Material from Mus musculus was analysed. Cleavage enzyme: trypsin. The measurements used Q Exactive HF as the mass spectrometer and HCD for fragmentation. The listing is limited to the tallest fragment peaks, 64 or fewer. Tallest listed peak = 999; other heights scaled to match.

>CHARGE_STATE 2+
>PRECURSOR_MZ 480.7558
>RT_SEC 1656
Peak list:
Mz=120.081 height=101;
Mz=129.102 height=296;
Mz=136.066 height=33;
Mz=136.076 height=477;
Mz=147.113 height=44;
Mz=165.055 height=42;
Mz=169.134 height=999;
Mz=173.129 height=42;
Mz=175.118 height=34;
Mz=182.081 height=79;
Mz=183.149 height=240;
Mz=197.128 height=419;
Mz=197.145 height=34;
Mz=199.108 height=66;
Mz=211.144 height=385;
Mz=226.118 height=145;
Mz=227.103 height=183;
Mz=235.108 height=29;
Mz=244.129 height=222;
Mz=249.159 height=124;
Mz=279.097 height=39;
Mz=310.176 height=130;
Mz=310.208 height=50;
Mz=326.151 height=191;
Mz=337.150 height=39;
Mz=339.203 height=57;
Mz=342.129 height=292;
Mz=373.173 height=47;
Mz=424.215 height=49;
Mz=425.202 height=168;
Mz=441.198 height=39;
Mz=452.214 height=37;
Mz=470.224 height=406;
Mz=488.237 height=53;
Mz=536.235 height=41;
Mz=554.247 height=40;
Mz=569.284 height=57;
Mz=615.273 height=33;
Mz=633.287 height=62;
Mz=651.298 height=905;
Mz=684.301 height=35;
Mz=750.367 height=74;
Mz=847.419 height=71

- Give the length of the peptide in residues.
  Residues: 8.

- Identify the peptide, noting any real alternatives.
  1) IPVPEDKY (confidence 99%)

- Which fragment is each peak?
  y1 (182.081), y2 (310.176), y3 (425.202), y4 (554.247), y5 (651.298), y5++ (326.151), y6 (750.367), y7 (847.419), y7++ (424.215), b2 (211.144), b3 (310.208), y4-H2O (536.235), y5-H2O (633.287), a2 (183.149), internal PV-CO (169.134), internal PV (197.128), internal PE-CO (199.108), internal PE (227.103), internal DK (244.129), internal PED (342.129), internal EDK (373.173), internal VPED (441.198), internal PEDK (470.224), immonium Y (136.076)

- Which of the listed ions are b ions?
  b2 and b3.

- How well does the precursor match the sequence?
  Theoretical m/z = 480.7555, thus error = +0.7 ppm.

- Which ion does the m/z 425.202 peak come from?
  That's y3 at m/z 425.202, in other words the last 3 residues (DKY), charge 1+.